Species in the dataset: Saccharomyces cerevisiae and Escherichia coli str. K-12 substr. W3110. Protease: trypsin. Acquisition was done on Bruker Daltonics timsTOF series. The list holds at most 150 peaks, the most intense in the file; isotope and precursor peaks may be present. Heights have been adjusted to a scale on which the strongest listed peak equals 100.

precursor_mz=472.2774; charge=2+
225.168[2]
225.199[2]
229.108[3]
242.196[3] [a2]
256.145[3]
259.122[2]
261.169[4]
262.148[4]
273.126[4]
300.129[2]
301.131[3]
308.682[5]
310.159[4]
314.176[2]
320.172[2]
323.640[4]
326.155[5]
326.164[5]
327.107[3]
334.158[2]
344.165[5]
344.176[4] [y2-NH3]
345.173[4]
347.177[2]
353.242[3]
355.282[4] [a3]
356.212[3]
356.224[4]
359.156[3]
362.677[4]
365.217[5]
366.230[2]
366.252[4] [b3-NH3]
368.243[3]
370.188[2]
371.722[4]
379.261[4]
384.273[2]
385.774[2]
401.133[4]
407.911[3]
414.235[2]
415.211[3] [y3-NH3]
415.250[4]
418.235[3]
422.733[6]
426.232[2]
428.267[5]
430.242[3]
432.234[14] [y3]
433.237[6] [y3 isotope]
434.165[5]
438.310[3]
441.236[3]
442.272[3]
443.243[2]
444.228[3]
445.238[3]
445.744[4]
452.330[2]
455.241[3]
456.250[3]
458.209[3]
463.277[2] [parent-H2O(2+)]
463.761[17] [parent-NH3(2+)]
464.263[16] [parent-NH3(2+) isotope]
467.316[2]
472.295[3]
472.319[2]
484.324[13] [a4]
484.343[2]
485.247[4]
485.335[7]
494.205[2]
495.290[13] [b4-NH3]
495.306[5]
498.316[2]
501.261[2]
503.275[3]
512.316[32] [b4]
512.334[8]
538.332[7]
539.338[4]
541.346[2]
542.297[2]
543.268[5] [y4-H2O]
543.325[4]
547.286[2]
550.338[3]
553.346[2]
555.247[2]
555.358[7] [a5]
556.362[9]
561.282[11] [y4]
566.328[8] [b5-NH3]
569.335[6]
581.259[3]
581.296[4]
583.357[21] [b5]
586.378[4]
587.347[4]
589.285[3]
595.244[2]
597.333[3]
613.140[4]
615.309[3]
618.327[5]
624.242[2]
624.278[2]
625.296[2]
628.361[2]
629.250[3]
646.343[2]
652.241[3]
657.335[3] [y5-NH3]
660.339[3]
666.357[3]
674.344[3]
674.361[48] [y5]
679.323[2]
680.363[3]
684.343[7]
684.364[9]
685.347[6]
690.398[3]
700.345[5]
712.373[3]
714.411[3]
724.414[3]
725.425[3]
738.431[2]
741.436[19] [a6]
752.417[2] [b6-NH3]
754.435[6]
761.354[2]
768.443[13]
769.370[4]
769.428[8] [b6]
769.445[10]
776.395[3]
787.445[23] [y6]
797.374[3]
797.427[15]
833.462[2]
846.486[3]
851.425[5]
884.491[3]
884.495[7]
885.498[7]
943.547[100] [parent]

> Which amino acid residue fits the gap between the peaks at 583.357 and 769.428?
The gap is 186.071, which matches tryptophan (W), residue mass 186.079.

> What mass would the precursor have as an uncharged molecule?
942.540 Da, calculated as (m/z − 1.00728) × 2.

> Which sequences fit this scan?
#1 RILEAWR (secure)

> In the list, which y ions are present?
y3, y4, y5 and y6.

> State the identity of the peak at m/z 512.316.
The annotation at m/z 512.316 is b4, which stands for the first 4 residues (RILE), charge 1+.

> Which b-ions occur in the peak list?
b4, b5 and b6.